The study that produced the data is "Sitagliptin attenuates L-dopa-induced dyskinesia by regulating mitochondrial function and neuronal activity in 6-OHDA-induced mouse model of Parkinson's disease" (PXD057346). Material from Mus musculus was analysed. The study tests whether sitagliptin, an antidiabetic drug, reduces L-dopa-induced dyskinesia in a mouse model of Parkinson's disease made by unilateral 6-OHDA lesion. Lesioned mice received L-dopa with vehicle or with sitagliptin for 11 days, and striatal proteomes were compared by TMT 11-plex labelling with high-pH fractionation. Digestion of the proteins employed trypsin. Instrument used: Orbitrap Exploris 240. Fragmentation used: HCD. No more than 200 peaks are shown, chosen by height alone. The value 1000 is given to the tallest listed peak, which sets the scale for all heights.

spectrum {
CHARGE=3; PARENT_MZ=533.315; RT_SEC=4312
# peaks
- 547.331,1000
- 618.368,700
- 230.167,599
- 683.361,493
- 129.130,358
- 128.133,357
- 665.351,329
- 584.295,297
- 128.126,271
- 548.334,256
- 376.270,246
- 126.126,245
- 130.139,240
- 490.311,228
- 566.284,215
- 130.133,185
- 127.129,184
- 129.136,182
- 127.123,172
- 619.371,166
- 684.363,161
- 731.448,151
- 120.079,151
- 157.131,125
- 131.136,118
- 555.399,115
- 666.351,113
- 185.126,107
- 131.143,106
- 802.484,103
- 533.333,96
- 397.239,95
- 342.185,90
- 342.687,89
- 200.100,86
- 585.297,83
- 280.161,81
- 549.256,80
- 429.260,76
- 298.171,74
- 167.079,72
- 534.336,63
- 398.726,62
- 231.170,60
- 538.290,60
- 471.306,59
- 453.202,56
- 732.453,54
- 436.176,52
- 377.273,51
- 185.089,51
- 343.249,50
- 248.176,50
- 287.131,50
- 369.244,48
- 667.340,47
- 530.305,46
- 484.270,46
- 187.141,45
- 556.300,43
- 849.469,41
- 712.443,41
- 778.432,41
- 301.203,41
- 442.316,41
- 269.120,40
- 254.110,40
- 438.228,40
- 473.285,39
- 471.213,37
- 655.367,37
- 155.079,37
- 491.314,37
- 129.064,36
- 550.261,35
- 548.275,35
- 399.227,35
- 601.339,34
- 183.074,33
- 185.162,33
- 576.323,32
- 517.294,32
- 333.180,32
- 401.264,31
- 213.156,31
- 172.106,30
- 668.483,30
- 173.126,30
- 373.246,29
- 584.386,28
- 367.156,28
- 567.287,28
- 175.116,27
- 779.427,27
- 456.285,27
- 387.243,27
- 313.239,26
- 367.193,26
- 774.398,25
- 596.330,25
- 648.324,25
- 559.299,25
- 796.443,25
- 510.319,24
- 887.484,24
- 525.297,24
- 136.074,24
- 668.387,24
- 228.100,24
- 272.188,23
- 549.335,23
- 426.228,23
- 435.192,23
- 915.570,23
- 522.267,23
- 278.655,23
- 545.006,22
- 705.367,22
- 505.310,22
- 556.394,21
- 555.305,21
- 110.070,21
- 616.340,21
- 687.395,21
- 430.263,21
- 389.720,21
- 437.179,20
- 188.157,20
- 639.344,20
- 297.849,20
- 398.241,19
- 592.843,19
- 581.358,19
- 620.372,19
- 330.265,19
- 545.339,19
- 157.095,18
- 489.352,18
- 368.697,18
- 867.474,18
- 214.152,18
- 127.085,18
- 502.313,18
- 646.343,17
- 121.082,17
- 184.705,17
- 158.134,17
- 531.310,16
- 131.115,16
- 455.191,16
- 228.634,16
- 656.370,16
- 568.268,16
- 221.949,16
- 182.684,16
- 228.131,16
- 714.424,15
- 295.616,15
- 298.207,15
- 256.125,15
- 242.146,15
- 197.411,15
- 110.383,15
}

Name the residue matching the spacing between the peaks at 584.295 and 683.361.
Taking the difference yields 99.066, in agreement with valine (V), residue mass 99.068.

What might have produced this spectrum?
* QASPSIVIALAGNK[TMT6plex] (prob. 99%)

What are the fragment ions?
376.270: y1 +K[TMT6plex]; 490.311: y2 +N; 547.331: y3 +G; 618.368: y4 +A; 731.448: y5 +L; 802.484: y6 +A; 915.570: y7 +I; 200.100: b2 +QA; 287.131: b3 +S; 471.213: b5 +PS; 584.295: b6 +I; 683.361: b7 +V; 796.443: b8 +I; 867.474: b9 +A; 473.285: y2-NH3; 530.305: y3-NH3; 601.339: y4-NH3; 714.424: y5-NH3; 183.074: b2-NH3; 269.120: b3-H2O; 367.156: b4-NH3; 453.202: b5-H2O; 566.284: b6-H2O; 665.351: b7-H2O; 778.432: b8-H2O; 849.469: b9-H2O; 172.106: a2; 556.300: a6; 655.367: a7; 129.064: internal AG; 157.095: internal SP-CO; 157.131: internal IA-CO; 167.079: internal SP-H2O; 185.089: internal SP; 185.126: internal IA; 185.162: internal IV-CO; 213.156: internal IV; 242.146: internal LAG; 256.125: internal ASP; 280.161: internal PSI-H2O; 298.171: internal PSI; 298.207: internal IAL; 369.244: internal IALA; 397.239: internal PSIV; 510.319: internal PSIVI; 581.358: internal PSIVIA; 230.167: cleaved tag; 126.126: tag reporter; 127.123: tag reporter; 127.129: tag reporter; 128.126: tag reporter; 128.133: tag reporter; 129.130: tag reporter; 129.136: tag reporter; 130.133: tag reporter; 130.139: tag reporter; 131.136: tag reporter; 131.143: tag reporter; 158.134: internal IA-CO M+1; 231.170: cleaved tag M+1; 377.273: y1 M+1; 398.241: internal PSIV M+1; 491.314: y2 M+1; 531.310: y3-NH3 M+1; 548.334: y3 M+1; 549.335: y3 M+2; 567.287: b6-H2O M+1; 585.297: b6 M+1; 619.371: y4 M+1; 620.372: y4 M+2; 656.370: a7 M+1; 666.351: b7-H2O M+1; 684.363: b7 M+1; 732.453: y5 M+1

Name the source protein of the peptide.
Ras-related protein Rab-5B (Rab5b, P61021), residues 121 to 134.

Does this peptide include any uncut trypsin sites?
None.

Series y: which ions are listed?
y1, y2, y3, y4, y5, y6 and y7.